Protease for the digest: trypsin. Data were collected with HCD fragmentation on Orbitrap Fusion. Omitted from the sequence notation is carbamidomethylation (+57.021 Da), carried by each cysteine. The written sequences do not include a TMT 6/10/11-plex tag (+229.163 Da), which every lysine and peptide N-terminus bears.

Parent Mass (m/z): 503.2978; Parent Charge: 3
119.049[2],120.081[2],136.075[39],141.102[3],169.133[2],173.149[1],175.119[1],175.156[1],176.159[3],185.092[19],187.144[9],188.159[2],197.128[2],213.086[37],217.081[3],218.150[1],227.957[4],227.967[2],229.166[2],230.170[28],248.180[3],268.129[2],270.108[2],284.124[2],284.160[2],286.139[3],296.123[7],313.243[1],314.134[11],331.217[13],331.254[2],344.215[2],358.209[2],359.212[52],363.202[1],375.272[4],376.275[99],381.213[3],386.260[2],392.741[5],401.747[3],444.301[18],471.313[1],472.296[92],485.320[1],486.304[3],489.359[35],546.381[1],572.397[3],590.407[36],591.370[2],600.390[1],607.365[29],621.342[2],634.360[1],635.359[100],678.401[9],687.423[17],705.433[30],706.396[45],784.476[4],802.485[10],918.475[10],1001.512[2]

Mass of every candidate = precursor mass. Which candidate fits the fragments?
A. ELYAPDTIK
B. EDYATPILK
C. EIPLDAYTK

Candidate A: ELYAPDTIK.

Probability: 99%
Peak labels: {"imm Y": 136.075, "internal PD-28": 185.092, "internal PD": 213.086, "internal DT": 217.081, "intact tag": 230.170, "internal APD": 284.124, "internal PDT-18": 296.123, "internal PDT": 314.134, "a1": 331.217, "y4-18^2": 344.215, "b1": 359.212, "y1": 376.275, "y5-18^2": 392.741, "y5^2": 401.747, "a2": 444.301, "b2": 472.296, "y2": 489.359, "y3-18": 572.397, "y3": 590.407, "a3": 607.365, "b3": 635.359, "a4": 678.401, "y4-18": 687.423, "y4": 705.433, "b4": 706.396, "y5-18": 784.476, "y5": 802.485, "b6": 918.475, "b7-18": 1001.512}